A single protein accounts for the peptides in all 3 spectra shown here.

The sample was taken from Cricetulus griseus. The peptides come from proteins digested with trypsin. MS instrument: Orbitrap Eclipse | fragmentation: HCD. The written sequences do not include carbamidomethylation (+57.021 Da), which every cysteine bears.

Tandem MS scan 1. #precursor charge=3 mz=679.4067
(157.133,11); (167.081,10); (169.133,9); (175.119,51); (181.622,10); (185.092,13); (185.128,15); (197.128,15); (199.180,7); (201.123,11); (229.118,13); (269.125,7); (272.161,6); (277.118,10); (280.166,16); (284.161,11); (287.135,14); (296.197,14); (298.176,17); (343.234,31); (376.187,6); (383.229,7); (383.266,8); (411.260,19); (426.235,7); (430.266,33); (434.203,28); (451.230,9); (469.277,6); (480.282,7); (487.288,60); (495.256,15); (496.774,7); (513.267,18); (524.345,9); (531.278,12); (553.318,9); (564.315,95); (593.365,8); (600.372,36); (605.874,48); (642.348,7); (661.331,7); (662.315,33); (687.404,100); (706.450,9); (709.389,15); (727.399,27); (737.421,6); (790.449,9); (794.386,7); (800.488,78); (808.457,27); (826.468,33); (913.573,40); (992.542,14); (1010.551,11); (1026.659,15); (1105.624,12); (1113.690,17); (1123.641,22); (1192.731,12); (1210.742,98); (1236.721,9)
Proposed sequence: LASATSPVVPSLLLSLGSPVK
Posterior probability: 0.99
Ions assigned: 157.133 [a(2)], 167.081 [int(SP-H2O)], 169.133 [int(PV-CO)], 185.092 [int(SP)], 185.128 [b(2)], 197.128 [int(PV)], 201.123 [int(SL)], 272.161 [b(3)], 280.166 [int(PSL-H2O)], 284.161 [int(SPV)], 296.197 [int(PVV)], 298.176 [int(PSL)], 343.234 [y(3)], 383.229 [int(SPVV)], 411.260 [int(PSLL)], 426.235 [b(5)-H2O], 430.266 [y(4)], 469.277 [y(5)-H2O], 480.282 [int(PVVPS)], 487.288 [y(5)], 513.267 [b(6)-H2O], 524.345 [int(PSLLL)], 531.278 [b(6)], 593.365 [int(PVVPSL)], 600.372 [y(6)], 605.874 [y(12)²⁺], 687.404 [y(7)], 709.389 [b(8)-H2O], 727.399 [b(8)], 800.488 [y(8)], 808.457 [b(9)-H2O], 826.468 [b(9)], 913.573 [y(9)], 992.542 [b(11)-H2O], 1010.551 [b(11)], 1026.659 [y(10)], 1105.624 [b(12)-H2O], 1113.690 [y(11)], 1123.641 [b(12)], 1192.731 [y(12)-H2O], 1210.742 [y(12)], 1236.721 [b(13)]

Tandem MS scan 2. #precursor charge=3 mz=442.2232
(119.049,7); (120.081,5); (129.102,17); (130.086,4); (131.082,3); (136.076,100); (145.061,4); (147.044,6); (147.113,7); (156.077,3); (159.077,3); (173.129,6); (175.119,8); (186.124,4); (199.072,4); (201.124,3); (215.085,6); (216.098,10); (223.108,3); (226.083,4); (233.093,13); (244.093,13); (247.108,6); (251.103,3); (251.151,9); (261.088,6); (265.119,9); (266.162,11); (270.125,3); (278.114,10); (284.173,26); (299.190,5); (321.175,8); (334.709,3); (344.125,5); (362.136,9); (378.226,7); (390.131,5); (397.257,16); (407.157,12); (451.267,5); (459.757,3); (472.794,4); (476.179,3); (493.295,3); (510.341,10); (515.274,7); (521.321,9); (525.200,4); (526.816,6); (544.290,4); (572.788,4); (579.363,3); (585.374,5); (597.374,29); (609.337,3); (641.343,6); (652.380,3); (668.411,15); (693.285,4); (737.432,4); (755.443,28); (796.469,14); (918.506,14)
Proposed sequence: YNEYSASLLHK
Posterior probability: 0.99
Ions assigned: 129.102 [y(1)-H2O], 130.086 [y(1)-NH3], 131.082 [int(SA-CO)], 136.076 [imm(Y)], 147.113 [y(1)], 159.077 [int(SA)], 173.129 [int(SL-CO)], 201.124 [int(SL)], 216.098 [int(NE-CO)], 223.108 [int(YS-CO)], 226.083 [int(NE-H2O)], 233.093 [int(YS-H2O)], 244.093 [int(NE)], 251.103 [int(YS)], 251.151 [int(LH)], 261.088 [b(2)-NH3], 266.162 [y(2)-H2O], 278.114 [b(2)], 284.173 [y(2)], 299.190 [y(5)²⁺], 334.709 [y(6)²⁺], 378.226 [y(7)²⁺], 390.131 [b(3)-NH3], 397.257 [y(3)], 407.157 [b(3)], 451.267 [int(SLLH)], 459.757 [y(8)²⁺], 510.341 [y(4)], 515.274 [y(9)-H2O²⁺], 572.788 [y(10)-NH3²⁺], 579.363 [y(5)-H2O], 597.374 [y(5)], 668.411 [y(6)], 737.432 [y(7)-H2O], 755.443 [y(7)], 918.506 [y(8)]

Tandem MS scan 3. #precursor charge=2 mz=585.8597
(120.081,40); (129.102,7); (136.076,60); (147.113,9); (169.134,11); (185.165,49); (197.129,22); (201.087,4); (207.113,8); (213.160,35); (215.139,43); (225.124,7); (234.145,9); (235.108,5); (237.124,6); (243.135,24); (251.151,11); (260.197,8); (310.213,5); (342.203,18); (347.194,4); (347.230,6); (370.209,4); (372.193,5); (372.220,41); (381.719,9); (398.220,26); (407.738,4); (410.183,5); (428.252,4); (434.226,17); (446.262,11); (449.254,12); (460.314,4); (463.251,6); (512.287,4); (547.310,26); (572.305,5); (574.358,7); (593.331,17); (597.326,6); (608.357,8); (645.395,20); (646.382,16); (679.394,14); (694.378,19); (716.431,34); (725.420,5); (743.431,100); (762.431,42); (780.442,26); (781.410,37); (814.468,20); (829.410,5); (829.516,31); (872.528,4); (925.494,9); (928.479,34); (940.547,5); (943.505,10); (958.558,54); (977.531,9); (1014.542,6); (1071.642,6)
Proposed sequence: VLELAANILSK
Posterior probability: 0.99
Ions assigned: 129.102 [y(1)-H2O], 147.113 [y(1)], 185.165 [a(2)], 213.160 [b(2)], 234.145 [y(2)], 342.203 [b(3)], 347.230 [y(3)], 370.209 [int(LAAN)], 428.252 [int(NILS)], 460.314 [y(4)], 574.358 [y(5)], 645.395 [y(6)], 694.378 [b(7)-NH3], 716.431 [y(7)], 829.516 [y(8)], 940.547 [y(9)-H2O], 958.558 [y(9)], 1071.642 [y(10)]
Likely interfering peptide: IHFPLATYAPVISAEK, charge 3, m/z 586.33; its peaks: 251.151 [b(2)], 347.194 [y(3)], 398.220 [b(3)], 434.226 [y(4)], 547.310 [y(5)], 608.357 [b(5)], 646.382 [y(6)], 679.394 [b(6)], 743.431 [y(7)], 780.442 [b(7)], 814.468 [y(8)], 943.505 [b(8)], 977.531 [y(9)], 1014.542 [b(9)]

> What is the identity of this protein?
HEAT repeat-containing protein 1 (Heatr1, A0A8C2MP98).